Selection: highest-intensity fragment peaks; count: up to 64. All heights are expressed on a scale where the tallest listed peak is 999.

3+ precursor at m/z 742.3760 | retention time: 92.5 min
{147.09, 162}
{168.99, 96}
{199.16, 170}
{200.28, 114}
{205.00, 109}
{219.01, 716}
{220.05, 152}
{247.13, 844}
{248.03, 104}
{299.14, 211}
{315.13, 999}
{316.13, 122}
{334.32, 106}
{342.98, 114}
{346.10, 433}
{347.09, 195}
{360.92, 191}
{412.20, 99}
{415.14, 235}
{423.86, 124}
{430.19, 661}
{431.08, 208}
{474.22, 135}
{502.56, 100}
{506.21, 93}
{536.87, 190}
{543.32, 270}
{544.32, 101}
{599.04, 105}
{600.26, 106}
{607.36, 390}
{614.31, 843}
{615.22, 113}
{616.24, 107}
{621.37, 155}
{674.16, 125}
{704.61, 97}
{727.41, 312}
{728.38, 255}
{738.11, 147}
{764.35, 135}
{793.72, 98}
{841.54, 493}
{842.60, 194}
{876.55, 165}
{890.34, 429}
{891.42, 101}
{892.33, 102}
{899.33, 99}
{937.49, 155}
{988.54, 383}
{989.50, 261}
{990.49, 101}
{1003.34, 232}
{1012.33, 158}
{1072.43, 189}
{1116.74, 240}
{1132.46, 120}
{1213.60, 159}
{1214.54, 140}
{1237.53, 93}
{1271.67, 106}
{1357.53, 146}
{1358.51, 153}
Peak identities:
mz,ion
147.09,y1 +K
315.13,y3 +PA
430.19,y4 +D
543.32,y5 +I
614.31,y6 +A
727.41,y7 +L
841.54,y8 +N
988.54,y9 +F
1116.74,y10 +Q
1213.60,y11 +P
607.36,y11++
876.55,y16++
247.13,b2 +VF
346.10,b3 +V
474.22,b5 +AG
621.37,b6 +F
1012.33,b10
1237.53,b12 +PQ
412.20,y4-H2O
937.49,b9-H2O
219.01,a2
431.08,y4 M+1
544.32,y5 M+1
615.22,y6 M+1
842.60,y8 M+1
989.50,y9 M+1
1214.54,y11 M+1
Peptide call: VFVAGFSC[Carbamidomethyl]SGPQFNLAIDPAK
Probability correct: 0.99
Calculated mass: 2224.0987 Da
Bond coverage: 14 of 20
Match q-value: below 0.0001
From protein: HesB-like selenoprotein (HMPREF0389_00528, D6GSH0)
Residues: 47-67
Species: Filifactor alocis
Measured neutral mass: 2224.106 Da

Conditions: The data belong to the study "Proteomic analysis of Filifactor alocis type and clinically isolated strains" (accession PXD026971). This one is from Filifactor alocis. Plate-grown cells (FAA, anaerobic, 3 days) suspended in PBS, digested with PreOmics iST kit; nano-LC C18 (EASY-Spray) 110 min gradient, Orbitrap Fusion DDA, HCD ion trap MS/MS; pooled reference sample for Progenesis label-free quantification. Conditions of this sample: material: cells; medium: fastidious anaerobe agar; time: 3 days; extract: tryptic digest (PreOmics iST). Protease used: trypsin. The measurements used Orbitrap Fusion as the mass spectrometer and HCD for fragmentation. Fragment tolerance: 0.5 m/z.